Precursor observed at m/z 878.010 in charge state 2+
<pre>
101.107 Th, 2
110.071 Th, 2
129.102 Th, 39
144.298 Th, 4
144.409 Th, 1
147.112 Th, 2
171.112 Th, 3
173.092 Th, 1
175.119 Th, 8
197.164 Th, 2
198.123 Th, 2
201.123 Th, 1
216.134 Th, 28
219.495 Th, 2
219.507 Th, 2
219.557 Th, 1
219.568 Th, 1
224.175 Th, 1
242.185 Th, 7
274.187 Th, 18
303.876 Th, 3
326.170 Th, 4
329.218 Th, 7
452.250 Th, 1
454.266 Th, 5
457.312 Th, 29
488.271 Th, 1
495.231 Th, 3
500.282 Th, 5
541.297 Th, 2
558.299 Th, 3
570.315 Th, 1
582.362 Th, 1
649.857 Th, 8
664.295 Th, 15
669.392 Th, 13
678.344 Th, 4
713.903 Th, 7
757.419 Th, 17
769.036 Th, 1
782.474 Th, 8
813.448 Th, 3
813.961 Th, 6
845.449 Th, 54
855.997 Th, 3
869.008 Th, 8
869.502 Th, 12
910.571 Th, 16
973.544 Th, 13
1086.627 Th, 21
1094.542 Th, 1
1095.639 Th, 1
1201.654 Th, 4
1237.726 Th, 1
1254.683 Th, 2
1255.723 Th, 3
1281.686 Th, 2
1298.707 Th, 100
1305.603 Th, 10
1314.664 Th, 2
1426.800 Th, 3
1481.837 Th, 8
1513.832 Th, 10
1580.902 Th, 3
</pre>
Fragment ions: 1298.707 = y11, 845.449 = y7, 457.312 = b4, 216.134 = internal SK, 1086.627 = y9, 274.187 = y2, 757.419 = y13^2, 910.571 = b8, 669.392 = b6, 973.544 = y8, 869.502 = parent-NH3^2, 1513.832 = y13, 649.857 = y11^2, 1481.837 = b13, 175.119 = y1, 869.008 = parent-H2O^2, 782.474 = b7, 242.185 = b2, 329.218 = b3, 713.903 = y12^2, 813.961 = y14^2, 500.282 = y4, 454.266 = internal KPDL, 326.170 = internal PDL, 1201.654 = y10, 1426.800 = y12, 1580.902 = b14, 101.107 = a1, 1281.686 = y11-NH3, 198.123 = internal SK-H2O, 201.123 = internal IS, 224.175 = b2-H2O, 1237.726 = b11-H2O
Possible identities:
1) KISKPDLKPFTPEVR - 99%
Formula: C81H135N21O22
Backbone bonds with an ion: 11 of 14
Protein: Microtubule-associated protein 1A (MAP1A, P78559)
Protein positions: 458-472
Protein's organism: Homo sapiens
Order taken from the database: P9-T11, P12-E13

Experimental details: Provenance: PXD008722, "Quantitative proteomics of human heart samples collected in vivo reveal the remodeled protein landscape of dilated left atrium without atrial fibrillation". The sample was taken from Homo sapiens. Recorded for this sample: material: right atrium biopsy; clinical group: mitral valve regurgitation; fraction: 2. The enzyme used for digestion was trypsin. Peptides were fragmented with HCD and the spectra were recorded on Q Exactive.